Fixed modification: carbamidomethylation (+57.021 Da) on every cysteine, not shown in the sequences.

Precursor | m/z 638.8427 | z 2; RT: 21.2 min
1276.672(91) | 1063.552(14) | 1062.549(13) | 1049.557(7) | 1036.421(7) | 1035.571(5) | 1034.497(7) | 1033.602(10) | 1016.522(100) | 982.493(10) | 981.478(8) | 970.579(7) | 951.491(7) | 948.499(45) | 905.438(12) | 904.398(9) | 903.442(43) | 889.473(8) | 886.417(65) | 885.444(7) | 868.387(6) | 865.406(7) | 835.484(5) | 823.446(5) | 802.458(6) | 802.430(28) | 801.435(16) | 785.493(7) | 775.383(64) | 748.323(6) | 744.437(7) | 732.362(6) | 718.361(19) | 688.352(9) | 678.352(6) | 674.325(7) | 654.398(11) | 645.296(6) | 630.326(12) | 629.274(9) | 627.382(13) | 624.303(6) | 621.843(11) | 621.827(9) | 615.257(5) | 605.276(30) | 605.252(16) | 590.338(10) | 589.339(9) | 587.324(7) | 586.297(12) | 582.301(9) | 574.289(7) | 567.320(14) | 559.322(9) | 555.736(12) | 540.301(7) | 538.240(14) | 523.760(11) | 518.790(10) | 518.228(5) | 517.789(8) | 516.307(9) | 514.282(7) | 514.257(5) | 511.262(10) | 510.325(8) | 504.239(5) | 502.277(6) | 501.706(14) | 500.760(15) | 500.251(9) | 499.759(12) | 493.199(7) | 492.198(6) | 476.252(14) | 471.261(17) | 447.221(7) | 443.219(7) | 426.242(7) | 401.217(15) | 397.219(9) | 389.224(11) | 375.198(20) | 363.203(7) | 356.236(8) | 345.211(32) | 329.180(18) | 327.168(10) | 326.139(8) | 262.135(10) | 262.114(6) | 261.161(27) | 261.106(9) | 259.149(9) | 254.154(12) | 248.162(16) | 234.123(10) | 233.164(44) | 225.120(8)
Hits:
  IFLQGLIDDDK, 0.99
Calculated monoisotopic mass: 1275.6711 Da
Intensity explained: 42%
Source protein: Lysophospholipase NTE1 (NTE1, Q04958)
Location: 1642-1652
Taxon: Saccharomyces cerevisiae
Precursor neutral mass: 1275.671 Da
Residues the ladder does not order: D10-K11
Ions assigned: 1016.52 -> y9, 1276.67 -> precursor, 886.42 -> y8-NH3, 775.38 -> y7, 233.16 -> a2, 903.44 -> y8, 605.28 -> y5, 261.16 -> b2, 718.36 -> y6, 630.33 -> precursor-NH3^2, 499.76 -> y9-H2O^2, 654.40 -> b6-H2O, 262.14 -> y2, 582.30 -> y10^2, 500.25 -> y9-NH3^2, 559.32 -> b5, 356.24 -> b3-H2O, 785.49 -> b7, 443.22 -> y8-H2O^2, 885.44 -> y8-H2O, 492.20 -> y4
Apparently also in the isolation window: TLNFLDDLPTK (2+, m/z 638.84): 248.16 -> y2, 329.18 -> b3, 345.21 -> y3, 476.25 -> b4, 589.34 -> b5, 688.35 -> y6, 801.44 -> y7, 948.50 -> y8, 1062.55 -> y9

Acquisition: organism=Saccharomyces cerevisiae. Experimental condition: strain: BY4741; material: isolated vacuoles; genotype: wild type; time: stationary phase. The digesting enzyme was trypsin.